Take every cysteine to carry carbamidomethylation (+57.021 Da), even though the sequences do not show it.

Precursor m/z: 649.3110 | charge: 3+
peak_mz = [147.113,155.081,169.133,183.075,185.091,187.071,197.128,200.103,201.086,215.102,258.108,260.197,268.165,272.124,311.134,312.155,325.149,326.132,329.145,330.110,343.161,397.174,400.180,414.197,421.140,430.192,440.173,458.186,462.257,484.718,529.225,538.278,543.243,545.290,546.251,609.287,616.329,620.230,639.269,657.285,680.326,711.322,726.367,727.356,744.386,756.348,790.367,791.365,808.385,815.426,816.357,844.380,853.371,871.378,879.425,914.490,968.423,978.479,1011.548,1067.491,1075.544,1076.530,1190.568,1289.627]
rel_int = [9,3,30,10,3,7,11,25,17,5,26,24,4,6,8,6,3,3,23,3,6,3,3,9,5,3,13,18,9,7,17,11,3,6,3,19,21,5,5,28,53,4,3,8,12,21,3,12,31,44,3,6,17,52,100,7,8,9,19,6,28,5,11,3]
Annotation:
- y8, 879.425
- y6, 680.326
- b9, 871.378
- y8-CH4SO, 815.426
- y7, 808.385
- PV-CO internal, 169.133
- b7, 657.285
- y10, 1075.544
- b3, 258.108
- AQ internal, 200.103
- y2, 260.197
- b4, 329.145
- b8, 756.348
- y6-CH4SO, 616.329
- y5, 609.287
- y10-CH4SO, 1011.548
- b5, 458.186
- EA internal, 201.086
- b9-H2O, 853.371
- b6, 529.225
- b5-H2O, 440.173
- y7-CH4SO, 744.386
- y7-NH3, 791.365
- y11, 1190.568
- PV internal, 197.128
- y10++, 538.278
- EA-H2O internal, 183.075
- AQVD internal, 414.197
- y9, 978.479
- y4, 462.257
- y1, 147.113
- b10, 968.423
- b4-H2O, 311.134
- GE internal, 187.071
- y9-CH4SO, 914.490
- VDP internal, 312.155
- QVD internal, 343.161
- AEA internal, 272.124
- y5-CH4SO, 545.290
- b11, 1067.491
- VD internal, 215.102
- b7-H2O, 639.269
- AM(ox)SD internal, 421.140
- PVA internal, 268.165
- y7-H2O, 790.367
- AEAQ internal, 400.180
- y12, 1289.627
- a5, 430.192
First choice: AGEAEAQVDPVAQAM(ox)SDIK, probability 99%
Chemical formula: C80H132N22O32S
Share of listed intensity explained: 93%
Order not fixed by the main ion series: A1-E3, S16-D17

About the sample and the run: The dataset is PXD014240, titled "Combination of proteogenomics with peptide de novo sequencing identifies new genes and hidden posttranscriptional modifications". The sample derives from Sordaria macrospora. Experimental condition: strain: R19027 (wild type); genotype: wild type; genome: PRJNA391581; material: mycelium; time: 7 days; medium: BMM liquid medium; method: trypsin digestion, pH 8. The digesting enzyme was trypsin.